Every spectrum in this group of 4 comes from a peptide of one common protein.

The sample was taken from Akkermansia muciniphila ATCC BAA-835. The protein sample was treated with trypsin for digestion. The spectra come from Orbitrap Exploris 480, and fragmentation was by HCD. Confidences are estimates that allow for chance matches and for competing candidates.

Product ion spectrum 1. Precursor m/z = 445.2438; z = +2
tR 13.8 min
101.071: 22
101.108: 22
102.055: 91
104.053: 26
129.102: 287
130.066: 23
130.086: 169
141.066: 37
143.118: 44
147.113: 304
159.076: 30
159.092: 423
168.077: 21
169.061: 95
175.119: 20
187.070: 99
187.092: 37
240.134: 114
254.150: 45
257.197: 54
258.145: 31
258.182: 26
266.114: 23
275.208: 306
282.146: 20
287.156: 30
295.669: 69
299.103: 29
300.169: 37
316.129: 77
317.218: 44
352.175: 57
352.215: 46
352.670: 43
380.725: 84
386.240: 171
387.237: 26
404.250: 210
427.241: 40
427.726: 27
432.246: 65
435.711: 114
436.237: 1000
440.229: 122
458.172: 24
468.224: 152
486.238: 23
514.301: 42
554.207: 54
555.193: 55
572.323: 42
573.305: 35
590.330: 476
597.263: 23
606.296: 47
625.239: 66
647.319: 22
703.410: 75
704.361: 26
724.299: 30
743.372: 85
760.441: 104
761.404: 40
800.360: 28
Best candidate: EGLWEKK
Estimated probability: 0.99
Identified fragments:
101.071: 22 ?
101.108: 22 immonium K
102.055: 91 a1
104.053: 26 ?
129.102: 287 y1-H2O
130.066: 23 ?
130.086: 169 y1-NH3
141.066: 37 ?
143.118: 44 ?
147.113: 304 y1
159.076: 30 a2
159.092: 423 immonium W
168.077: 21 ?
169.061: 95 b2-H2O
175.119: 20 ?
187.070: 99 b2
187.092: 37 ?
240.134: 114 int. EK-H2O
254.150: 45 ?
257.197: 54 y2-H2O
258.145: 31 int. EK
258.182: 26 y2-NH3
266.114: 23 ?
275.208: 306 y2
282.146: 20 b3-H2O
287.156: 30 y4-NH3++
295.669: 69 y4++
299.103: 29 ?
300.169: 37 int. LW
316.129: 77 int. WE
317.218: 44 ?
352.175: 57 ?
352.215: 46 y5++
352.670: 43 ?
380.725: 84 y6++
386.240: 171 y3-H2O
387.237: 26 ?
404.250: 210 y3
427.241: 40 ?
427.726: 27 ?
432.246: 65 ?
435.711: 114 ?
436.237: 1000 parent-H2O++
440.229: 122 ?
458.172: 24 ?
468.224: 152 b4-H2O
486.238: 23 b4
514.301: 42 ?
554.207: 54 ?
555.193: 55 ?
572.323: 42 y4-H2O
573.305: 35 y4-NH3
590.330: 476 y4
597.263: 23 b5-H2O
606.296: 47 ?
625.239: 66 ?
647.319: 22 ?
703.410: 75 y5
704.361: 26 ?
724.299: 30 ?
743.372: 85 b6
760.441: 104 y6
761.404: 40 ?
800.360: 28 ?

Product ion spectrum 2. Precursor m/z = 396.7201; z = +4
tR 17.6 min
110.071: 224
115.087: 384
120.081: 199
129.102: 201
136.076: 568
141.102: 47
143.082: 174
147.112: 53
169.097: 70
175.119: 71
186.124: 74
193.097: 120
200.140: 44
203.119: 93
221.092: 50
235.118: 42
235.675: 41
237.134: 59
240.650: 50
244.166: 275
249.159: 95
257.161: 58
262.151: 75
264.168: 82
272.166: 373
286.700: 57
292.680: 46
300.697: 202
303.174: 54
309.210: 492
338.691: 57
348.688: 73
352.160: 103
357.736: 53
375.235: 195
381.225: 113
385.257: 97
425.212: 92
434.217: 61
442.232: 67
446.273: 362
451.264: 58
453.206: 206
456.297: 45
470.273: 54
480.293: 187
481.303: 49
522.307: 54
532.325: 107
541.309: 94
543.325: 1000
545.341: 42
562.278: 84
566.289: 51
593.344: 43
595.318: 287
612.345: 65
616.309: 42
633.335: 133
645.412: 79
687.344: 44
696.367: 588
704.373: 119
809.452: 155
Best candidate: AAGKNIGYLTDVHPK
Estimated probability: 0.99
Identified fragments:
110.071: 224 immonium H
115.087: 384 a2
120.081: 199 ?
129.102: 201 y1-H2O
136.076: 568 immonium Y
141.102: 47 ?
143.082: 174 b2
147.112: 53 y1
169.097: 70 ?
175.119: 71 ?
186.124: 74 ?
193.097: 120 ?
200.140: 44 ?
203.119: 93 ?
221.092: 50 ?
235.118: 42 ?
235.675: 41 ?
237.134: 59 ?
240.650: 50 y4++
244.166: 275 y2
249.159: 95 ?
257.161: 58 int. AGK
262.151: 75 ?
264.168: 82 ?
272.166: 373 ?
286.700: 57 ?
292.680: 46 ?
300.697: 202 ?
303.174: 54 ?
309.210: 492 ?
338.691: 57 ?
348.688: 73 y6++
352.160: 103 int. DVH
357.736: 53 ?
375.235: 195 ?
381.225: 113 y3
385.257: 97 ?
425.212: 92 b5-NH3
434.217: 61 ?
442.232: 67 ?
446.273: 362 ?
451.264: 58 ?
453.206: 206 int. TDVH
456.297: 45 ?
470.273: 54 ?
480.293: 187 y4
481.303: 49 ?
522.307: 54 ?
532.325: 107 ?
541.309: 94 ?
543.325: 1000 ?
545.341: 42 ?
562.278: 84 ?
566.289: 51 ?
593.344: 43 ?
595.318: 287 y5
612.345: 65 b7
616.309: 42 ?
633.335: 133 ?
645.412: 79 ?
687.344: 44 ?
696.367: 588 y6
704.373: 119 ?
809.452: 155 y7
Probably mixed in: KKQLFPAISR (3+), giving y1 175.12, y2 262.15, y3 375.24, b3 385.26, y4 446.27, y5 543.33, b5 645.41

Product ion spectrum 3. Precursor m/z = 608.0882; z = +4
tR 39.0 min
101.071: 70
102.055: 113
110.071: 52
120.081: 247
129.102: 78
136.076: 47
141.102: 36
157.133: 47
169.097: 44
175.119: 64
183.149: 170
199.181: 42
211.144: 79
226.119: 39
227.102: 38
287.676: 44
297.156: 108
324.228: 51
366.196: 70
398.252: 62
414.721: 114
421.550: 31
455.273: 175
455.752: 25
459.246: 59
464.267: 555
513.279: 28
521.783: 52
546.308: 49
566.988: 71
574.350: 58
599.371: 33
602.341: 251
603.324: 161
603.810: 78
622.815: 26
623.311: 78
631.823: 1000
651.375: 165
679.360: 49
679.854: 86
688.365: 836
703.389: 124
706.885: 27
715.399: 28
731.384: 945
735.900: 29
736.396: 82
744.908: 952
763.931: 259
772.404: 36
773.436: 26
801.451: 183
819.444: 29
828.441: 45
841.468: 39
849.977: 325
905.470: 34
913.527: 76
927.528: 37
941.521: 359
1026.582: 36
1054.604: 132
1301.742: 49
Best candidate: RLQGFEPILLGYDHFLARQR
Estimated probability: 0.99
Identified fragments:
101.071: 70 immonium Q
102.055: 113 immonium E
110.071: 52 immonium H
120.081: 247 immonium F
129.102: 78 ?
136.076: 47 immonium Y
141.102: 36 ?
157.133: 47 ?
169.097: 44 ?
175.119: 64 y1
183.149: 170 int. PI-CO
199.181: 42 ?
211.144: 79 int. PI
226.119: 39 ?
227.102: 38 int. EP
287.676: 44 ?
297.156: 108 ?
324.228: 51 int. PIL
366.196: 70 b6++
398.252: 62 b3
414.721: 114 b7++
421.550: 31 y10+++
455.273: 175 b4
455.752: 25 y7-NH3++
459.246: 59 y11+++
464.267: 555 y7++
513.279: 28 ?
521.783: 52 y8++
546.308: 49 ?
566.988: 71 y14+++
574.350: 58 a5
599.371: 33 ?
602.341: 251 b5
603.324: 161 ?
603.810: 78 ?
622.815: 26 y10-H2O++
623.311: 78 y10-NH3++
631.823: 1000 y10++
651.375: 165 ?
679.360: 49 y11-H2O++
679.854: 86 y11-NH3++
688.365: 836 y11++
703.389: 124 a6
706.885: 27 ?
715.399: 28 ?
731.384: 945 b6
735.900: 29 y12-H2O++
736.396: 82 y12-NH3++
744.908: 952 y12++
763.931: 259 ?
772.404: 36 ?
773.436: 26 y6-NH3
801.451: 183 y13++
819.444: 29 ?
828.441: 45 b7
841.468: 39 y14-NH3++
849.977: 325 y14++
905.470: 34 ?
913.527: 76 a8
927.528: 37 y7
941.521: 359 b8
1026.582: 36 ?
1054.604: 132 b9
1301.742: 49 ?

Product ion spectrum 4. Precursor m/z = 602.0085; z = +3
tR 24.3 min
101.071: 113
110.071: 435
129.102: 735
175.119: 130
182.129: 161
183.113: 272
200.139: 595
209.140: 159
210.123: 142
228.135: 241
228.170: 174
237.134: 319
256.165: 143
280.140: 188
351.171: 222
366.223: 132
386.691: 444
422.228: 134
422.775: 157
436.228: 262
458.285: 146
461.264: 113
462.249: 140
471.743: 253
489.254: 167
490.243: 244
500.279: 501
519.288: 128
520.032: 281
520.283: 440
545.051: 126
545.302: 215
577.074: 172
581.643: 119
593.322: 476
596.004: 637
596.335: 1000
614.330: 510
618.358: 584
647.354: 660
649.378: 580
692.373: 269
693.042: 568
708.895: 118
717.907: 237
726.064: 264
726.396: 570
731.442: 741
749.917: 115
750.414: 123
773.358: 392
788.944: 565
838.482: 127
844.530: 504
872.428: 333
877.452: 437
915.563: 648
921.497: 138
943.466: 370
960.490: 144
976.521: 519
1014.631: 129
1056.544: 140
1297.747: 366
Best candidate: QVAAHPDAVALIVRSEK
Estimated probability: 0.99
Identified fragments:
101.071: 113 a1
110.071: 435 immonium H
129.102: 735 y1-H2O
175.119: 130 ?
182.129: 161 ?
183.113: 272 ?
200.139: 595 a2
209.140: 159 ?
210.123: 142 b2-H2O
228.135: 241 b2
228.170: 174 ?
237.134: 319 ?
256.165: 143 ?
280.140: 188 int. AAH
351.171: 222 b7-H2O++
366.223: 132 y6++
386.691: 444 b8-H2O++
422.228: 134 ?
422.775: 157 ?
436.228: 262 b9-H2O++
458.285: 146 y8++
461.264: 113 ?
462.249: 140 ?
471.743: 253 b10-H2O++
489.254: 167 b5-H2O
490.243: 244 b5-NH3
500.279: 501 ?
519.288: 128 y4
520.032: 281 ?
520.283: 440 ?
545.051: 126 ?
545.302: 215 ?
577.074: 172 ?
581.643: 119 ?
593.322: 476 ?
596.004: 637 parent-H2O+++
596.335: 1000 parent-NH3+++
614.330: 510 ?
618.358: 584 y5
647.354: 660 ?
649.378: 580 y12++
692.373: 269 ?
693.042: 568 ?
708.895: 118 ?
717.907: 237 y13++
726.064: 264 ?
726.396: 570 ?
731.442: 741 y6
749.917: 115 ?
750.414: 123 ?
773.358: 392 b8-NH3
788.944: 565 y15++
838.482: 127 y16++
844.530: 504 y7
872.428: 333 b9-NH3
877.452: 437 ?
915.563: 648 y8
921.497: 138 ?
943.466: 370 b10-NH3
960.490: 144 b10
976.521: 519 ?
1014.631: 129 y9
1056.544: 140 b11-NH3
1297.747: 366 y12

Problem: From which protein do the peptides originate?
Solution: D-3-phosphoglycerate dehydrogenase (Amuc_0705, B2UQ07).

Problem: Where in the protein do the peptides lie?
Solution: QVAAHPDAVALIVRSEK (36-52), EGLWEKK (124-130), RLQGFEPILLGYDHFLARQR (157-176), AAGKNIGYLTDVHPK (244-258).

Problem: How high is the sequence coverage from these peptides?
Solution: 59 out of 523 residues (11%).